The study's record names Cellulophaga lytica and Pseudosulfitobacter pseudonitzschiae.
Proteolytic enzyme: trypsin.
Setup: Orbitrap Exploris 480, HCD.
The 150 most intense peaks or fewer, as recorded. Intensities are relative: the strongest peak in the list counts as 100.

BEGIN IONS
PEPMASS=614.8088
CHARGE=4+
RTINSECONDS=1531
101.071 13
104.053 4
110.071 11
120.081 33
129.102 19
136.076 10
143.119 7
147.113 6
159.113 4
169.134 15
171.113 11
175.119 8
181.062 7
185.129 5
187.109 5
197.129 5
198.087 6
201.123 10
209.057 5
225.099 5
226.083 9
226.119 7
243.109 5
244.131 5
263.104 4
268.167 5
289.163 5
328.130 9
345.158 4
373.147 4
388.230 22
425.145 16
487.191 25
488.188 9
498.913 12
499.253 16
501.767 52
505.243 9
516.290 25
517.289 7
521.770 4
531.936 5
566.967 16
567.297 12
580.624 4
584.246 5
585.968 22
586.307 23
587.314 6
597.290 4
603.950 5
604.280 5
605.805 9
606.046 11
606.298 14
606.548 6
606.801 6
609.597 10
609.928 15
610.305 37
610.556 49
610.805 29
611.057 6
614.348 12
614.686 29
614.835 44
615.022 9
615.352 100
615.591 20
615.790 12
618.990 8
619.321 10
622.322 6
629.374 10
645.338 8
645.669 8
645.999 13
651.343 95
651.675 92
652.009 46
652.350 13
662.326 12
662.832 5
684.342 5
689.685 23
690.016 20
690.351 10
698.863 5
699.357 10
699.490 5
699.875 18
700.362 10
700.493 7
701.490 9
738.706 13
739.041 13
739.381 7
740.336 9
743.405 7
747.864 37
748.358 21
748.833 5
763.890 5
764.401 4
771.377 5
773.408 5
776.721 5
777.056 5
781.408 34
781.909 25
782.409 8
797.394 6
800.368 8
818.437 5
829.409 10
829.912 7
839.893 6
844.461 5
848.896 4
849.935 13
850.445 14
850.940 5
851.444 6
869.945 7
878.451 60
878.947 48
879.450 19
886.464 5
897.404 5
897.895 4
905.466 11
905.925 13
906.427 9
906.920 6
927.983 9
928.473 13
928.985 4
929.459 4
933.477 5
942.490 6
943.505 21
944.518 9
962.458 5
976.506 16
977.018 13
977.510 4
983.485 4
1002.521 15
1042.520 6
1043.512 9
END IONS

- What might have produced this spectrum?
  QNFDPVGHYSRPDVTNLQVNR (confidence 99%)

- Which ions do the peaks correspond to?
  y1 +R (175.12); y2 +N (289.16); y3 +V (388.23); y4 +Q (516.29); y5 +L (629.37); y7 +TN (844.46); y12(2+) (699.88); y13(2+) +Y (781.41); y14(2+) +H (849.94); y14(3+) (566.97); y15(2+) +G (878.45); y15(3+) (585.97); y16(2+) +V (927.98); y16(3+) (618.99); y17(2+) +P (976.51); y17(3+) (651.34); y18(3+) +D (689.69); y19(3+) +F (738.71); y20(3+) +N (776.72); b2 +QN (243.11); y15-NH3(2+) (869.95); b2-H2O (225.10); b2-NH3 (226.08); b3-NH3 (373.15); b4-H2O (487.19); b5-H2O (584.25); b7-H2O (740.34); b13-NH3(2+) (748.83); b15-NH3(2+) (848.90); b17-NH3(2+) (962.46); a1 (101.07); parent-H2O(4+) (610.31); parent-NH3(4+) (610.56); int PV-CO (169.13); int PV (197.13); int VT (201.12); int FD (263.10); imm. H (110.07); imm. F (120.08); imm. Y (136.08); y4 13C (517.29); y14(3+) 13C (567.30); y15(3+) 13C (586.31); parent-NH3(4+) 13C (610.81); parent-NH3(4+) 13C2 (611.06); y16(3+) 13C (619.32); y17(3+) 13C (651.68); y17(3+) 13C2 (652.01); y18(3+) 13C (690.02); y18(3+) 13C2 (690.35); y19(3+) 13C (739.04); y19(3+) 13C2 (739.38); y20(3+) 13C (777.06); y13(2+) 13C (781.91); y13(2+) 13C2 (782.41); y14(2+) 13C (850.45); y14(2+) 13C2 (850.94); y14(2+) 13C3 (851.44); y15(2+) 13C (878.95); y15(2+) 13C2 (879.45)

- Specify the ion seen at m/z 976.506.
  m/z: 976.506 | Ion: y17(2+) | Description: the last 17 residues (PVGHYSRPDVTNLQVNR), charge 2+